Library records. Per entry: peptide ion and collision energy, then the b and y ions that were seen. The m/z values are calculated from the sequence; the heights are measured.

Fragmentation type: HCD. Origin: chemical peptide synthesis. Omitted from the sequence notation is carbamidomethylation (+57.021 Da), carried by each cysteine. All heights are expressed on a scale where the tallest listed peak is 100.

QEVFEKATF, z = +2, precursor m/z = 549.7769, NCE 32
166.09 54 y1+
258.11 8 b2+
267.13 12 y2+
357.18 4 b3+
466.27 10 y4+
467.24 12 b8++
595.31 7 y5+
742.38 12 y6+
841.45 6 y7+
933.47 100 b8+

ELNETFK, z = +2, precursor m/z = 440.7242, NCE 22
147.11 38 y1+
243.13 11 b2+
294.18 45 y2+
319.66 24 y5++
357.18 1 b3+
376.20 5 y6++
395.23 71 y3+
486.22 1 b4+
524.27 37 y4+
587.27 1 b5+
638.31 100 y5+
751.40 6 y6+

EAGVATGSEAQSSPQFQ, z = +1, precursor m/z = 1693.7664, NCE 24
519.26 74 y4+
606.29 21 y5+
673.32 4 b8+
693.32 9 y6+
802.36 6 b9+
821.38 32 y7+
873.39 11 b10+
892.42 31 y8+
1001.45 43 b11+
1021.46 7 y9+
1088.49 30 b12+
1108.49 7 y10+
1165.51 23 y11+
1175.52 100 b13+
1266.56 22 y12+
1337.60 28 y13+
1400.63 20 b15+
1493.69 21 y15+
1547.70 48 b16+

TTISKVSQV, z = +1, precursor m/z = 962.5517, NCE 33
203.10 16 b2+
316.19 13 b3+
403.22 34 b4+
531.31 18 b5+
560.34 16 y5+
630.38 100 b6+
647.37 22 y6+
760.46 11 y7+

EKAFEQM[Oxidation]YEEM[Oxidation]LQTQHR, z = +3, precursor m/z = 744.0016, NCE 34
175.12 51 y1+
258.14 14 b2+
271.15 3 y4++
312.18 42 y2+
329.18 29 b3+
335.17 3 y5++
391.72 5 y6++
440.24 30 y3+
465.23 4 y7++
476.25 7 b4+
529.76 5 y8++
541.28 100 y4+
594.28 4 y9++
605.29 5 b5+
669.34 90 y5+
675.81 3 y10++
733.35 8 b6+
782.43 62 y6+
813.36 3 y12++
845.36 4 b13++
877.88 3 y13++
880.39 6 b7+
929.46 18 y7+
951.41 5 y14++
986.93 4 y15++
1043.45 4 b8+
1058.50 18 y8+
1172.49 3 b9+
1187.55 10 y9+
1301.54 4 b10+
1350.61 7 y10+
1497.65 4 y11+

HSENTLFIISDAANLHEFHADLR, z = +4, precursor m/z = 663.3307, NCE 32
175.12 8 y1+
225.10 6 b2+
285.12 4 b5++
288.20 77 y2+
341.66 14 b6++
403.23 5 y3+
415.20 12 b7++
468.18 5 b4+
471.74 8 b8++
474.27 8 y4+
512.75 7 y8++
528.28 3 b9++
569.23 38 b5+
611.33 12 y5+
626.32 9 y10++
661.83 14 y11++
682.32 59 b6+
697.35 29 y12++
754.87 25 y13++
758.39 17 y6+
766.39 3 y20+++
798.38 100 y14++
829.38 81 b7+
854.92 58 y15++
887.44 18 y7+
911.47 19 y16++
942.47 33 b8+
985.00 12 y17++
1024.50 26 y8+
1251.62 5 y10+
1322.66 3 y11+

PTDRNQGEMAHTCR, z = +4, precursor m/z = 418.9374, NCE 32
175.12 35 y1+
287.13 60 y4++
322.65 7 y5++
335.15 18 y2+
436.20 100 y3+
449.70 25 b8++
453.87 6 y11+++
492.21 24 y12+++
525.90 82 y13+++
573.26 75 y4+
644.29 55 y5+
775.33 19 y6+

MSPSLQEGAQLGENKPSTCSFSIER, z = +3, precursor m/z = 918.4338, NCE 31
175.12 11 y1+
219.08 11 b2+
304.16 5 y2+
504.28 4 y4+
516.25 2 b5+
592.27 11 y10++
651.35 4 y5+
656.32 7 y11++
713.34 3 y12++
738.38 5 y6+
773.35 2 b7+
806.38 10 y14++
862.92 10 y15++
898.41 8 y7+
926.95 6 y16++
962.47 6 y17++
990.98 26 y18++
999.46 6 y8+
1055.50 21 y19++
1086.49 10 y9+
1119.53 17 y20++
1125.51 2 b21++
1176.07 7 y21++
1183.54 100 y10+
1219.58 12 y22++
1225.57 3 b23++
1268.11 7 y23++
1311.63 9 y24++
1311.64 9 y11+
1425.68 6 y12+
1554.72 2 y13+
1611.74 10 y14+
1724.83 4 y15+

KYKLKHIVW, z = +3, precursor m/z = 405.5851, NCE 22
205.10 52 y1+
292.17 2 b2+
304.17 6 y2+
399.75 3 b6++
456.29 17 b7++
462.29 1 y7++
505.83 100 b8++
543.83 7 y8++

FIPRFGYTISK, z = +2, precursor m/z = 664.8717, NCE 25
147.11 20 y1+
234.14 54 y2+
261.16 22 b2+
347.23 9 y3+
448.28 3 y4+
534.80 100 y9++
591.34 2 y10++
815.43 3 y7+
881.47 4 b7+
982.51 20 b8+
1068.58 68 y9+
1095.60 56 b9+
1182.63 23 b10+